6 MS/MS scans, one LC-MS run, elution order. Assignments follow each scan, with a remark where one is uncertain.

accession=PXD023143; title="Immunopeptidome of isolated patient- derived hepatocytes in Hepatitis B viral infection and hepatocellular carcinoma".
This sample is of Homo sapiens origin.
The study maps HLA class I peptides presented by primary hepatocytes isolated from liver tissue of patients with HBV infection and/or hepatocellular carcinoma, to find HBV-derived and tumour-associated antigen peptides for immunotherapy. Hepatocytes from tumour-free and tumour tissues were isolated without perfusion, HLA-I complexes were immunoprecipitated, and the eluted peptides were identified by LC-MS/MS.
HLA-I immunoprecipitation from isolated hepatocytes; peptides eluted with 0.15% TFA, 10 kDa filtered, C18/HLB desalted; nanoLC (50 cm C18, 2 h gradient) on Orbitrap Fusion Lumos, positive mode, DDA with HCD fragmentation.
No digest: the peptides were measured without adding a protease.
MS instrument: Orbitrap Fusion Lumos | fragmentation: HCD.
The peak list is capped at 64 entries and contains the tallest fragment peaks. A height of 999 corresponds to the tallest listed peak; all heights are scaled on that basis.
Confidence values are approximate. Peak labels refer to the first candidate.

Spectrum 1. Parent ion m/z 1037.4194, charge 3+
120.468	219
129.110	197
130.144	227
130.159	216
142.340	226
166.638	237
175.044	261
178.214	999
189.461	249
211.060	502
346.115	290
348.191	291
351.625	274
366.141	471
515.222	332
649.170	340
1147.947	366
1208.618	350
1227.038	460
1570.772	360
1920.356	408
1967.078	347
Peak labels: no assignments
Assignment: no peptide assigned

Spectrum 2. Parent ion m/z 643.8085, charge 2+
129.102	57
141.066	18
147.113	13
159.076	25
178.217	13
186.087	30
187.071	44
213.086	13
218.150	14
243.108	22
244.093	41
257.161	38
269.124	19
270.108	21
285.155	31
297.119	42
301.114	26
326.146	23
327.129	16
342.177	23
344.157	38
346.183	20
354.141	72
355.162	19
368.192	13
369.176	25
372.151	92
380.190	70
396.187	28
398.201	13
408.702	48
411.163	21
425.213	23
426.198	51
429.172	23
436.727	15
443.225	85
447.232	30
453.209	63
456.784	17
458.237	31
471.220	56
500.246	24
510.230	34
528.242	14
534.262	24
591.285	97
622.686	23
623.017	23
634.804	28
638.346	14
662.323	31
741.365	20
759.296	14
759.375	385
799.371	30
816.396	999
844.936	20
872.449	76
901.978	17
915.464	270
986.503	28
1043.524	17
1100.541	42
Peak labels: no assignments
Assignment: unidentified

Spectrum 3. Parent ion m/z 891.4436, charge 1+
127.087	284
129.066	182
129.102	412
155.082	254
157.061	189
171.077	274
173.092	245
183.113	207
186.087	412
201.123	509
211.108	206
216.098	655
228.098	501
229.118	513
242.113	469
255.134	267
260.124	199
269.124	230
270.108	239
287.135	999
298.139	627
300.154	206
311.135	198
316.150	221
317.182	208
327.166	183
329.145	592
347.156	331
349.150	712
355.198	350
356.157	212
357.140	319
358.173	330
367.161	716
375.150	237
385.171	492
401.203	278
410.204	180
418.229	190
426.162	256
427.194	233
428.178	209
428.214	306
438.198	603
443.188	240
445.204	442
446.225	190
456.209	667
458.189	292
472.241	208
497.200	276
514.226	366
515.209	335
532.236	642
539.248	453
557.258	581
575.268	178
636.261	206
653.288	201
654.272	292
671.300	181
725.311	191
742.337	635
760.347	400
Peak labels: 317.18 -> y(3) +NAL, 418.23 -> y(4) +T, 229.12 -> b(2) +EV, 316.15 -> b(3) +S, 575.27 -> b(6) +SAT, 760.35 -> b(8) +NA, 401.20 -> y(4)-NH3, 472.24 -> y(5)-NH3, 385.17 -> b(4)-H2O, 456.21 -> b(5)-H2O, 557.26 -> b(6)-H2O, 671.30 -> b(7)-H2O, 742.34 -> b(8)-H2O, 201.12 -> a(2), 242.11 -> int. SAT-H2O, 260.12 -> int. SAT, 269.12 -> int. ATN-H2O, 287.14 -> int. ATN, 347.16 -> int. SSAT, 358.17 -> int. ATNA
Assignment: EVSSATNAL
Probability: 0.95

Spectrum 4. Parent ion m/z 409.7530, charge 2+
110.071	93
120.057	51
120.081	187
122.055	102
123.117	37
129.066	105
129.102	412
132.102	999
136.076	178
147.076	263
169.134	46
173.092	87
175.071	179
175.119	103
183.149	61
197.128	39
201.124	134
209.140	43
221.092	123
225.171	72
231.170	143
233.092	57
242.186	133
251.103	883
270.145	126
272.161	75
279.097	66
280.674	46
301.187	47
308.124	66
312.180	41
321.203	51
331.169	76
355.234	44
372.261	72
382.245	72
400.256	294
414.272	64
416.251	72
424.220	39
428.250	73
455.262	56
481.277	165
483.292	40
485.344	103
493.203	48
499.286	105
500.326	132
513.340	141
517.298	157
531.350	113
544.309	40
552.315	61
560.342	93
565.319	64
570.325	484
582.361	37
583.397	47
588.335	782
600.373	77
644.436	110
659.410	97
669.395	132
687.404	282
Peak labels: 132.10 -> y(1) +I, 231.17 -> y(2) +V, 531.35 -> y(5) +KTA, 644.44 -> y(6) +L, 175.07 -> b(2) +SS, 416.25 -> b(4) +LK, 517.30 -> b(5) +T, 588.34 -> b(6) +A, 687.40 -> b(7) +V, 513.34 -> y(5)-H2O, 270.15 -> b(3)-H2O, 499.29 -> b(5)-H2O, 570.33 -> b(6)-H2O, 669.40 -> b(7)-H2O, 147.08 -> a(2), 560.34 -> a(6), 659.41 -> a(7), 173.09 -> int. TA, 201.12 -> int. SL, 242.19 -> int. LK, 272.16 -> int. TAV, 301.19 -> int. KTA, 400.26 -> int. KTAV, 414.27 -> int. LKTA
Assignment: SSLKTAVI
Probability: 0.95

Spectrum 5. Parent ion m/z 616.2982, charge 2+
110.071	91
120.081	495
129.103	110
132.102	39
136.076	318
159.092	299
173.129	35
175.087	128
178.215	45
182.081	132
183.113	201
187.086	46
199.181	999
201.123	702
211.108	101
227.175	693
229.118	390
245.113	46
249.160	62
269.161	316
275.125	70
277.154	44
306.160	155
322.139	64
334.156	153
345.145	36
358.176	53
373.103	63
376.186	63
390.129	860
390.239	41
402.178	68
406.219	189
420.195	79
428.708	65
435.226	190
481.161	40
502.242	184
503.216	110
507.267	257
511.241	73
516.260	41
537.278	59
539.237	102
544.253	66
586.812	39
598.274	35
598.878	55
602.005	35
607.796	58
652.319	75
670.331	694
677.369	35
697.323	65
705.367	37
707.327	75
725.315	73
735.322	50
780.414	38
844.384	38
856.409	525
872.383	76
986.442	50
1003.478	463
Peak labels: 132.10 -> y(1) +L, 269.16 -> y(2) +H, 406.22 -> y(3) +H, 507.27 -> y(4) +T, 670.33 -> y(5) +Y, 856.41 -> y(6) +W, 428.71 -> y(6)^2, 1003.48 -> y(7) +F, 502.24 -> y(7)^2, 229.12 -> b(2) +EV, 376.19 -> b(3) +F, 652.32 -> y(5)-H2O, 211.11 -> b(2)-H2O, 358.18 -> b(3)-H2O, 544.25 -> b(4)-H2O, 201.12 -> a(2), 275.13 -> int. HH, 306.16 -> int. FW-CO, 334.16 -> int. FW, 402.18 -> int. YTH, 539.24 -> int. YTHH, 110.07 -> imm(H), 120.08 -> imm(F), 136.08 -> imm(Y), 159.09 -> imm(W)
Assignment: EVFWYTHHL
Probability: 0.99

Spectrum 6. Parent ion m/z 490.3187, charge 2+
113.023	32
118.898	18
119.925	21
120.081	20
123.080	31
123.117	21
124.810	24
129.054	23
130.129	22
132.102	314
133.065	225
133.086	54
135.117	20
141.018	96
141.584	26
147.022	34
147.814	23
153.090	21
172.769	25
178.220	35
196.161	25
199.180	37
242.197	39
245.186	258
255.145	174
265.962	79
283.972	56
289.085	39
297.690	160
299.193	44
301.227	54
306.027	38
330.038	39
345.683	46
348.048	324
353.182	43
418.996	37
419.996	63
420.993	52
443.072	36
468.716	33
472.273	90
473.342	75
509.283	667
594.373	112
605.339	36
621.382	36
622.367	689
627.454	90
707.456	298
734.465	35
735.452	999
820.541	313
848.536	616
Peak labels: 132.10 -> y(1) +L, 245.19 -> y(2) +L, 627.45 -> y(5) +RIL, 353.18 -> b(3) +[Gln->pyro-Glu]-QQI, 509.28 -> b(4) +R, 255.15 -> b(4)^2, 622.37 -> b(5) +I, 735.45 -> b(6) +L, 848.54 -> b(7) +L, 605.34 -> b(5)-NH3, 594.37 -> a(5), 707.46 -> a(6), 820.54 -> a(7)
Assignment: [Gln->pyro-Glu]-QQIRILLL
Probability: 0.90